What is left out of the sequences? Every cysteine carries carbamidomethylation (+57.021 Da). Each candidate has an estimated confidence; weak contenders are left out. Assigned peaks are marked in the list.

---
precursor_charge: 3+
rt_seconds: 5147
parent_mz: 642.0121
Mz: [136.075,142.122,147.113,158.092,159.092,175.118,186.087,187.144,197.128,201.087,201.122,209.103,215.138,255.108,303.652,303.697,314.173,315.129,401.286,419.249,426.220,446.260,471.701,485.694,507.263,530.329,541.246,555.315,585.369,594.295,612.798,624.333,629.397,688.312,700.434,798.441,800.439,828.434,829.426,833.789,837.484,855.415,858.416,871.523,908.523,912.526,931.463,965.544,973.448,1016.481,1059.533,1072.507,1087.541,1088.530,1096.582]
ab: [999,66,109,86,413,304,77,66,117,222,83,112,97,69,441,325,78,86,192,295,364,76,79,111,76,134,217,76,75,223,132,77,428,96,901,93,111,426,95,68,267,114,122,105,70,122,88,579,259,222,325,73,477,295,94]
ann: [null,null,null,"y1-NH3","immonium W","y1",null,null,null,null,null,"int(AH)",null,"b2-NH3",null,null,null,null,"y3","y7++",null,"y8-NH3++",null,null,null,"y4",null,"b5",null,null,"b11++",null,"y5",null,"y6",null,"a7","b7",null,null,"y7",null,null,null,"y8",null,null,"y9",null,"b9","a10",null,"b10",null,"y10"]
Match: DRVIASWMGAHAVELLR
P(correct): 99%
Modified residues: none
Chemical formula: C85H138N26O23S
Error: -0.2 ppm
Share of listed intensity explained: 51%
Bond coverage: 10 of 16
From protein: ATP-dependent 6-phosphofructokinase (pfkA, Q8DTX6)
Location: 262-278
Neutral mass: 1923.014 Da
Residues the ladder does not order: D1-A5, S6-W7

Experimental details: Species: Streptococcus mutans serotype C. Streptococcus mutans wild type and deletion mutants of sortase A and the 4'-phosphopantetheinyl transferase Sfp were compared. These runs are the proteomes of cytoplasmic membrane preparations from each strain. The design tests how the gene deletions change the membrane proteome. enzyme=trypsin. Instrument = Q Exactive HF.